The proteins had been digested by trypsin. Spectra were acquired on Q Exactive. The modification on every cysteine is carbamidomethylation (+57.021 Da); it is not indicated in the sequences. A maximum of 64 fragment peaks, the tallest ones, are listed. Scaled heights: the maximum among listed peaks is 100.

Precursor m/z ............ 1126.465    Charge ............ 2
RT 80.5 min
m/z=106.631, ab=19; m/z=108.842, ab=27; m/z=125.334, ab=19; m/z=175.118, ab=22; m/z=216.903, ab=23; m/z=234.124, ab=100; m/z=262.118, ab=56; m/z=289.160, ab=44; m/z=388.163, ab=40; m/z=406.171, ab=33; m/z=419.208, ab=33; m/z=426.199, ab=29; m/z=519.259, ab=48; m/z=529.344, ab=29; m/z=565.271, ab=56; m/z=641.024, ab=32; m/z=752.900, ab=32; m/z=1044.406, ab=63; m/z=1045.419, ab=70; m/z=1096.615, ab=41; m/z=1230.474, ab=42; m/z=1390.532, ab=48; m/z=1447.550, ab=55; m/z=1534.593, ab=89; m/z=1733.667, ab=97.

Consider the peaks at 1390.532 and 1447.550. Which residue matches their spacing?
The match is glycine (G): gap 57.018, residue mass 57.021.

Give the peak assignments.
234.12 [a2+] | 1733.67 [y14+] | 1534.59 [y12+] | 1044.41 [y8+] | 262.12 [b2+] | 565.27 [y4+] | 1447.55 [y11+] | 519.26 [b5+] | 1390.53 [y10+] | 289.16 [y2+] | 388.16 [b4-H2O+] | 406.17 [b4+] | 419.21 [y3-NH3+] | 175.12 [y1+]

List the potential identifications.
NFSGLAQSGCWGCFDEFNR 99%

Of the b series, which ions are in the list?
b2, b4 and b5.

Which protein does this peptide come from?
Dynein axonemal heavy chain 2 (kl-2, Q5LJP0), residues 1861 to 1879; number of other genes with the same peptide: 1.